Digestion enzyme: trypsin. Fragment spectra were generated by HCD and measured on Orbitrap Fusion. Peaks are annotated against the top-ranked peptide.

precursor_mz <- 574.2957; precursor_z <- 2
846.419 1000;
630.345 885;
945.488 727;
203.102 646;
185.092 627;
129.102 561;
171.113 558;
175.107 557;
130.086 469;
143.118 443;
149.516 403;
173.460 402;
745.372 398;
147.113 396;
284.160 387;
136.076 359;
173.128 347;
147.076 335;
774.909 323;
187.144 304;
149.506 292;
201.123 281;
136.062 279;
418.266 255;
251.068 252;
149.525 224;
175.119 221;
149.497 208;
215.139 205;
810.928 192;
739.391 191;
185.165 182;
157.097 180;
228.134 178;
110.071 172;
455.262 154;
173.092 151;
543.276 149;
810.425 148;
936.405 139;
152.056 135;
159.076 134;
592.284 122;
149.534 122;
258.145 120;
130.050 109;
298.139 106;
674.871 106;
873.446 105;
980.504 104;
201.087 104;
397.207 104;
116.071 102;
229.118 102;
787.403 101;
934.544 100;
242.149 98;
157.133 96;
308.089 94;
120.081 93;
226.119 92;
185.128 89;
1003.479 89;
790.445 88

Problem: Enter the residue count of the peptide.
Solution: Residues: 11.

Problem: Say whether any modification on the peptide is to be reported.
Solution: No reportable modification.

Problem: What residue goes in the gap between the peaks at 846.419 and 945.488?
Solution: Here the gap is 99.069, a match for valine (V) with its residue mass of 99.068.

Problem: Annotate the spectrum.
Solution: y1-H2O = 129.102 | y1-NH3 = 130.086 | y1 = 147.113 | a2 = 175.107 | b2-H2O = 185.092 | b2 = 203.102 | y5-H2O(2+) = 258.145 | b3-H2O = 284.160 | y4 = 418.266 | y6 = 630.345 | y7 = 745.372 | y8 = 846.419 | y9 = 945.488

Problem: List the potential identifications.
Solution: {"TTVTDPDTGLK": 0.99}

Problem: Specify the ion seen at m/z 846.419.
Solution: The peak at m/z 846.419 is assigned to y8, which represents the last 8 residues (TDPDTGLK), charge 1+.

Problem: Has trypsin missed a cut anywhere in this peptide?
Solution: The peptide contains none.

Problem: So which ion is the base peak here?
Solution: Identity of m/z 846.419: y8 - the last 8 residues (TDPDTGLK), charge 1+.

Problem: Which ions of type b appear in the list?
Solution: b2.